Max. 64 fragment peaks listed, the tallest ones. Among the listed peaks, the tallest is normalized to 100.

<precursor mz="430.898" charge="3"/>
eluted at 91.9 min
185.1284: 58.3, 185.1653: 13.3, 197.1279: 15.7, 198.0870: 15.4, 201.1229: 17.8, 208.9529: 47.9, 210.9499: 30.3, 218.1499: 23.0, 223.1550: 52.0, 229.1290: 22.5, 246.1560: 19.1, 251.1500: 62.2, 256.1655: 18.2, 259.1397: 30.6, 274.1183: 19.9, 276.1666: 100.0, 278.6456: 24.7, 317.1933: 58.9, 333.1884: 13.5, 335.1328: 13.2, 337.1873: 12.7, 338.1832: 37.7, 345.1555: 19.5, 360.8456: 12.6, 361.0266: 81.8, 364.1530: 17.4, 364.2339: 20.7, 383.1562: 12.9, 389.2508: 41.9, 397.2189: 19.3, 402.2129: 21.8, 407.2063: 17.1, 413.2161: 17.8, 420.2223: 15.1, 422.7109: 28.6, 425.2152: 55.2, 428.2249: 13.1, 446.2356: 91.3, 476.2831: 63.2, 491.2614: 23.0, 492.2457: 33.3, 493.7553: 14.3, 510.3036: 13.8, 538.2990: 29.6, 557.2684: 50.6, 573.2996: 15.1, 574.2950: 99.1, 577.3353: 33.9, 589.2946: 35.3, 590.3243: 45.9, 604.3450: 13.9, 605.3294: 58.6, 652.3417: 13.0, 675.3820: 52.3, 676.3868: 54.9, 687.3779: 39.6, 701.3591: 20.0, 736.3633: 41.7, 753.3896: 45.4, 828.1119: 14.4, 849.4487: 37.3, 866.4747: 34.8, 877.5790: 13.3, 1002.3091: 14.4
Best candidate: SSLHIYNSLTR
Posterior probability: 99%
Elemental formula: C56H91N17O18
Explained intensity: 32%
Cleavages seen: 6 of 10
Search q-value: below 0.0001
Protein: Cysteine--tRNA ligase (cysS, Q8KAK2)
Observed mass: 1289.672 Da
Residues the ladder does not order: S1-H4, T10-R11
Peak annotations:
mz,ion
276.17,y2
476.28,y4
425.22,b4
590.32,y5
753.39,y6
389.25,y3
736.36,y6-NH3
338.18,int SLH
849.45,y7-NH3
866.47,y7
259.14,y2-NH3
538.30,b5
364.23,int LHI
701.36,b6
397.22,a4
407.21,b4-H2O
573.30,y5-NH3
493.76,y8-NH3^2
510.30,a5
Probably mixed in: KTDFILQEAAR [z=3] - y2 246.16, y3 317.19, y4 446.24, b4 492.25, y5 574.30, b5 605.33, y6 687.38

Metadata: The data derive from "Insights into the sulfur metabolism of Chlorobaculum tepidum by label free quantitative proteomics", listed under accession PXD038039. Sample organism: Chlorobaculum tepidum TLS. The protease used was trypsin. Fragmentation | HCD.